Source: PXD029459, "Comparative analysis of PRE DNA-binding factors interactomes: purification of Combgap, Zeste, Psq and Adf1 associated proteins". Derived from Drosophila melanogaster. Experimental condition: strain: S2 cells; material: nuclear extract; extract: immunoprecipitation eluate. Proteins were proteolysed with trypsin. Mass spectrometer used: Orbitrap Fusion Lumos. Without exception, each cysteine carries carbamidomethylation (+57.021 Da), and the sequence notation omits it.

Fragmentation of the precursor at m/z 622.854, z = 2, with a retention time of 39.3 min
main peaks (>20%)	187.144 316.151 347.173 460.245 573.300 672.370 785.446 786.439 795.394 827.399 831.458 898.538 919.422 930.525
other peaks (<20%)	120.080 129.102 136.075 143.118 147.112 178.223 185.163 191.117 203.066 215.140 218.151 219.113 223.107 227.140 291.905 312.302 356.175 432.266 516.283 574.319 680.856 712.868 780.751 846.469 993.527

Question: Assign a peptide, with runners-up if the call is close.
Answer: FAQIIVGPAGSGK
Match probability: 99%

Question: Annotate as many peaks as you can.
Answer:
y1	147.112
y6	516.283
y7	573.300
y8	672.370
y9	785.446
y10	898.538
b2	219.113
b3	347.173
y1-H2O	129.102
a2	191.117
immonium F	120.080

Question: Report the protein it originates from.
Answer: GPN-loop GTPase 3 (NEST:bs33f03, Q9VI70), residues 3 to 15.

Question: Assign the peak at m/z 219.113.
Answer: Peak at m/z 219.113, assigned b2: the first 2 residues (FA), charge 1+.

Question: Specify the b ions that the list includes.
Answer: b2 and b3.